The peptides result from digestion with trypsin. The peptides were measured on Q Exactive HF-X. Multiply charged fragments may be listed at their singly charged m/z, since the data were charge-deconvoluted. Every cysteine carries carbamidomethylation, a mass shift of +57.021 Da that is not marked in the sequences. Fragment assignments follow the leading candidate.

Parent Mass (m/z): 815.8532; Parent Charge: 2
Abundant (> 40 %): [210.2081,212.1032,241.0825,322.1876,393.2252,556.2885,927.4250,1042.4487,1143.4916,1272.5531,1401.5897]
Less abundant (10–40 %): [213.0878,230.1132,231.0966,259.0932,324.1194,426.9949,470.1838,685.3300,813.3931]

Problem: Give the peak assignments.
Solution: {"927.4250": "y7", "1042.4487": "y8", "1143.4916": "y9", "212.1032": "b2-H2O", "556.2885": "y4", "393.2252": "y3", "1401.5897": "y11", "1272.5531": "y10", "322.1876": "y2", "241.0825": "internal EE-H2O", "213.0878": "b2-NH3", "685.3300": "y5", "813.3931": "y6", "259.0932": "internal EE", "470.1838": "b4-H2O", "230.1132": "b2", "231.0966": "internal TE"}

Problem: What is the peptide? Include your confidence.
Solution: QTEETDNQEYAFR (0.99)

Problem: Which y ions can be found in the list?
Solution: y2, y3, y4, y5, y6, y7, y8, y9, y10 and y11.